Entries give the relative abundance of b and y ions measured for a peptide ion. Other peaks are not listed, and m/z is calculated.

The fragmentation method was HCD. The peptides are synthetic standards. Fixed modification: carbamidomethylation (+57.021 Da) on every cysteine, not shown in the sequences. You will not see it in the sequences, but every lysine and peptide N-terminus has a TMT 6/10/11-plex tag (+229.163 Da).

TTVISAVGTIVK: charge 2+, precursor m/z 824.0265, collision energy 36
331.218	38	b1
376.276	95	y1
432.266	53	b2
475.344	62	y2
531.334	100	b3
588.428	23	y3
644.418	68	b4
689.476	17	y4
731.450	48	b5
746.497	77	y5
802.487	63	b6
845.566	39	y6
901.556	48	b7
916.603	28	y7
958.577	18	b8
1003.635	67	y8
1059.625	25	b9
1116.719	41	y9
1172.709	10	b10
1215.787	13	y10
1271.777	17	b11
1316.835	16	y11

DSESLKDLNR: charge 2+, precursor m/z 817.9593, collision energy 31
175.119	25	y1
402.246	100	y3
645.864	100	y9^2
1233.673	75	b7

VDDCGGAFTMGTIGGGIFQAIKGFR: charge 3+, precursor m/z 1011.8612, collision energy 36
175.119	24	y1
329.239	15	b1
379.209	15	y3
444.266	26	b2
559.292	40	b3
598.361	11	y8^2
683.414	7	y10^2
719.323	7	b4
736.467	14	y4
740.435	27	y12^2
796.977	20	y13^2
833.366	42	b6
847.501	9	y14^2
849.551	8	y5
876.012	23	y15^2
904.403	100	b7
920.588	22	y6
941.532	11	y16^2
992.056	8	y17^2
1048.646	19	y7
1051.472	48	b8
1065.590	9	y18^2
1152.519	33	b9
1195.715	39	y8
1238.146	8	y22^2
1283.560	17	b10
1340.581	19	b11
1365.820	15	y10
1422.842	30	y11
1430.232	11	b24^2
1441.629	15	b12
1479.863	91	y12
1592.947	22	y13
1751.017	20	y15

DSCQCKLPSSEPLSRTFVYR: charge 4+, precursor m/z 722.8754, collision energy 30
175.119	25	y1
345.197	8	b1
569.822	100	y9^2
619.307	25	b6^2
675.849	42	b7^2
769.902	25	y13^2
875.929	42	b11^2
905.461	8	b19^3

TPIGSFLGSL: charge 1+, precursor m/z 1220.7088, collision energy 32
219.134	1	y2
276.155	1	y3
331.218	100	b1
389.239	3	y4
428.271	3	b2
536.308	3	y5
541.355	44	b3
598.376	26	b4
623.340	1	y6
680.361	2	y7
685.408	43	b5
793.445	1	y8
832.477	53	b6
890.498	43	y9
945.561	37	b7
1002.582	21	b8
1089.614	16	b9

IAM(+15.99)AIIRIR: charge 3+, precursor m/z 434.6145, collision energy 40
175.119	81	y1
222.656	3	y3^2
279.198	9	y4^2
288.203	32	y2
335.740	9	y5^2
343.254	53	b1
371.258	32	y6^2
414.291	100	b2
444.304	8	y3
557.388	16	y4
561.327	20	b3
632.364	9	b4
670.472	9	y5
741.509	11	y6

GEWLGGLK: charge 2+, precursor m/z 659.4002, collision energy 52
287.192	49	b1
376.276	23	y1
416.234	100	b2
489.360	4	y2
546.381	5	y3
602.314	20	b3
603.403	8	y4
715.398	5	b4
772.419	5	b5
829.441	3	b6

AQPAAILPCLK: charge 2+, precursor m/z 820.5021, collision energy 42
301.207	100	b1
376.276	35	y1
429.266	89	b2
430.267	17	y5^2
489.360	18	y2
526.319	6	b3
597.356	30	b4
649.390	10	y3
668.393	55	b5
670.402	2	y10^2
746.443	65	y4
781.477	21	b6
859.527	11	y5
894.561	6	b7
972.611	1	y6
1043.648	2	y7
1211.738	1	y9